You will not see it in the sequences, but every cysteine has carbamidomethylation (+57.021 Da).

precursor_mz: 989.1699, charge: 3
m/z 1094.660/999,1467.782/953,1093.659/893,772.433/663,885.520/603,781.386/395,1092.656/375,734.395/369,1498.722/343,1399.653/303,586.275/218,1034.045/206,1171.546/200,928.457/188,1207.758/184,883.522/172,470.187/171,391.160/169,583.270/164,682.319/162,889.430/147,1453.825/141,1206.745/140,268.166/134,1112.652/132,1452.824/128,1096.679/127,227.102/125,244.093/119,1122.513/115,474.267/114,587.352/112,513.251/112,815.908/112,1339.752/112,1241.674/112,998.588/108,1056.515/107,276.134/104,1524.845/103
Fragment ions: y5 at 474.267 | y6 at 587.352 | y8 at 772.433 | y9 at 885.520 | y11 at 1112.652 | y14 at 1467.782 | y14++ at 734.395 | b7 at 682.319 | b8 at 781.386 | b9 at 928.457 | b10 at 1056.515 | b11 at 1171.546 | b11++ at 586.275 | b13 at 1399.653 | b14 at 1498.722 | int(PE) at 227.102 | int(QD) at 244.093 | int(FQ) at 276.134 | int(FQD) at 391.160 | int(PEEN) at 470.187 | int(PEENI) at 583.270
Possible identities: {"GSHTGELVFQDVEVPEENILGQLNGGVK": "99%"}
Modifications: none
Elemental formula: C129H205N35O45
Theoretical neutral mass: 2964.4829 Da
Share of listed intensity explained: 56%
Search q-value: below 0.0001

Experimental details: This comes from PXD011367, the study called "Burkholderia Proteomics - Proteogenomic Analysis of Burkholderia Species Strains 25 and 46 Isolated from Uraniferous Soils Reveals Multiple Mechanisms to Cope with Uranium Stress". Organism: Burkholderia sp. H5.7(2011). Cell pellets lysed in SDS buffer with freeze-thaw and bead beating; SDS-PAGE lanes cut into four sections, in-gel trypsin digestion; nanoLC C18 60 min gradient, Q Exactive HF data-dependent MS/MS; three technical replicates. Conditions of this sample: strain: SRS-46; genome: SAMN08567954; material: cells; treatment: untreated (no uranium); dose: 0 µM uranium; time: 1 day; medium: 4 M medium with 0.04% yeast extract. Peptides were generated by digestion with trypsin.